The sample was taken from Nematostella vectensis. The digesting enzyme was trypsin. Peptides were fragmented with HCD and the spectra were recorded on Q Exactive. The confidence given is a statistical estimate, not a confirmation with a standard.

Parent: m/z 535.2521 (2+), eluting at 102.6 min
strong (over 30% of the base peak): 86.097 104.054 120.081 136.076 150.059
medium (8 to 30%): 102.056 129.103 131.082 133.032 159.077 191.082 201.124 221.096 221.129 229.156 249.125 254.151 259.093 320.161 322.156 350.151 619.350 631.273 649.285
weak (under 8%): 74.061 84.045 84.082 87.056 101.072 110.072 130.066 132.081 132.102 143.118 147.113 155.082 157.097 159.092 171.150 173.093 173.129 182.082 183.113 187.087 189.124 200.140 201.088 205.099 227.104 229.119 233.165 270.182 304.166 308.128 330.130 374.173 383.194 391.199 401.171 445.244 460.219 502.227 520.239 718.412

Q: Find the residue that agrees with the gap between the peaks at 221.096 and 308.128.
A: The observed gap, 87.032, agrees with the residue mass of serine (S), 87.032.

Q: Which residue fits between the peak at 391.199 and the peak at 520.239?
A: For a gap of 129.040, the match is glutamate (E), with residue mass 129.043.

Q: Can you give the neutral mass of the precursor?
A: 1068.490 Da, obtained as 2 × (m/z − 1.00728).

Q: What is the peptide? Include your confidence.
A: TFAAEEISAM, probability 99%

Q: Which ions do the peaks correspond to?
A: immonium L/I (86.097), y1 (150.059), immonium F (120.081), immonium M (104.054), a2 (221.129), y2 (221.096), int IS (201.124), b2 (249.125), int SA (159.077), immonium E (102.056), int SA-CO (131.082), b6 (649.285), b6-H2O (631.273), b3 (320.161), int EE (259.093), b5-H2O (502.227), immonium E-H2O (84.045), int IS-H2O (183.113), y3 (308.128), int AEE (330.130), int AE (201.088), int AAEE (401.171), int IS-CO (173.129), a1 (74.061), b4 (391.199), b5 (520.239), int AE-CO (173.093)

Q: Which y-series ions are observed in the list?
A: y1, y2 and y3.

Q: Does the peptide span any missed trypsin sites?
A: No.

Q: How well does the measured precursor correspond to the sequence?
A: Calculated m/z 535.2472 implies an error of +9.2 ppm.

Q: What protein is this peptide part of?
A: Endoplasmic reticulum chaperone BIP (NEMVEDRAFT_v1g216823, A7SSL5), residues 143 to 152.